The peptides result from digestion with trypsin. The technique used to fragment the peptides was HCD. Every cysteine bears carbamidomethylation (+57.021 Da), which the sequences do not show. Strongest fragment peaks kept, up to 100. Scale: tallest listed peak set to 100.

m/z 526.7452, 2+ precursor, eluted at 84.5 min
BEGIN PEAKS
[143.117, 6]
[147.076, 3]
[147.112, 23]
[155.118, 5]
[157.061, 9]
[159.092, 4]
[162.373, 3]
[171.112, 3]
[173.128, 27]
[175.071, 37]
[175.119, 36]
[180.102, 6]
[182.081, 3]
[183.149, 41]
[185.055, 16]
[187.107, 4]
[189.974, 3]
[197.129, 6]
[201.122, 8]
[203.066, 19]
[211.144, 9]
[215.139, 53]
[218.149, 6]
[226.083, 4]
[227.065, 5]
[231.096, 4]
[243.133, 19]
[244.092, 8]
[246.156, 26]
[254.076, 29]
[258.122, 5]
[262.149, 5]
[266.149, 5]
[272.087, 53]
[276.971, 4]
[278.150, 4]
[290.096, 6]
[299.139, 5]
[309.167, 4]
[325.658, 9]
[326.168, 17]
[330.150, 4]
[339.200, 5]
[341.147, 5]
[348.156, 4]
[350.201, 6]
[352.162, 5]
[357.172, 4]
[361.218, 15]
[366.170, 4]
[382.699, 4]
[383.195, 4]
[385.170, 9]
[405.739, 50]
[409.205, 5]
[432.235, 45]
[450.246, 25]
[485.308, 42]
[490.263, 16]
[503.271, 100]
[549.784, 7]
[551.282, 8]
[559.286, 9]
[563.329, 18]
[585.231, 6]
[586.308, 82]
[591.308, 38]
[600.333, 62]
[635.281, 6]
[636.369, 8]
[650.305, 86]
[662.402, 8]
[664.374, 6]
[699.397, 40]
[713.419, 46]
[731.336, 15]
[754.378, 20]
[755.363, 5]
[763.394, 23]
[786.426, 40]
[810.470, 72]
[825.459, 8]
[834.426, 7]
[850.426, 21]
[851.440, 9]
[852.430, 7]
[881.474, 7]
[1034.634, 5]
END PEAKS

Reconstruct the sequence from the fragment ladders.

The 2+ precursor ion, m/z 526.7452, has neutral mass 1051.476 Da.

Reading the y ions from the C-terminus, with water plus a proton (19.018) as the start:
y1 175.119: +156.101 = R
y2 246.156: +71.037 = A
y3 432.235: +186.079 = W
y4 503.271: +71.036 = A
y5 650.305: +147.034 = M(+15.99)
y6 763.394: +113.089 = L/I
y7 850.426: +87.032 = S
How far from the last y ion to MH+? 202.06 = tentatively D + S, order unknown

b ladder, starting at 1.007 for a proton, read from the N-terminus:
b2 203.066: +202.059 = tentatively A + M, or D + S, order unknown
b3 290.096: +87.030 = S

These singly charged ions give only part of the sequence: [gap 202.059]SLM[Oxidation]AWAR. I and L are not distinguished.

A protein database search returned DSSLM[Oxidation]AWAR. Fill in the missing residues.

DS accounts for the 202.059 gap (calc. 202.059).
The whole peptide comes to 1051.476 Da, against 1051.476 measured.

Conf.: 99%
Interpreted peaks: 159.092 imm W; 175.071 a2; 175.119 y1; 185.055 b2-H2O; 203.066 b2; 246.156 y2; 272.087 b3-H2O; 290.096 b3; 325.658 y5++; 330.150 int(SLM[Oxidation]-H2O); 348.156 int(SLM[Oxidation]); 385.170 b4-H2O; 432.235 y3; 503.271 y4; 586.308 y5-CH4SO; 650.305 y5; 699.397 y6-CH4SO; 763.394 y6; 786.426 y7-CH4SO; 850.426 y7
Probably co-isolated: LEPLDGPALK/2 at m/z 526.80, with 147.112 y1; 243.133 b2; 485.308 y5; 600.333 y6; 713.419 y7; 810.470 y8